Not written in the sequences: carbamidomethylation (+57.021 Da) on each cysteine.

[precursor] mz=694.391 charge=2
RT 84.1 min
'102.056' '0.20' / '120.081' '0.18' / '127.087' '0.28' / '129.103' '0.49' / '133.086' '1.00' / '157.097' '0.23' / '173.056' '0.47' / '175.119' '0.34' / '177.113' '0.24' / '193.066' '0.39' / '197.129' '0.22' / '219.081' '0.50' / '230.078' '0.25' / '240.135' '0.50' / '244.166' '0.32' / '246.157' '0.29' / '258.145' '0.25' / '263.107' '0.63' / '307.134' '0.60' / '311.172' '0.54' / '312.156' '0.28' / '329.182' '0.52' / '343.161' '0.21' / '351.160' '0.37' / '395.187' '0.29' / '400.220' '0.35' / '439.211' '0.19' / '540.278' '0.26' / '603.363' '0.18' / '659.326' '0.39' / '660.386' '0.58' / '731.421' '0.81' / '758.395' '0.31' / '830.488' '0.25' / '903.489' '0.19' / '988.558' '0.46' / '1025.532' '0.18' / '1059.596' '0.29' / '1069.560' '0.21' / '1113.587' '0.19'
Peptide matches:
- [Carbamyl]-LTAAGTVAGPALFR | probable
Formula: C62H102N18O18
Intensity explained: 43%
Backbone bonds with an ion: 9 of 13
Taxon: Candidatus Nitrospira
Observed mass: 1386.767 Da
Peaks accounted for:
  731.421 y(7)
  660.386 y(6)
  311.172 b(3)-H2O
  329.182 b(3)
  240.135 b(2)-H2O
  129.103 a(1)
  988.558 y(10)
  400.220 b(4)
  175.119 y(1)
  1059.596 y(11)
  540.278 b(6)-H2O
  258.145 b(2)
  830.488 y(8)
  157.097 b(1)
  603.363 y(5)
  120.081 imm(F)

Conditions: Organism of origin: Candidatus Nitrospira inopinata. Peptides were generated by digestion with trypsin. Setup: Q Exactive HF, HCD.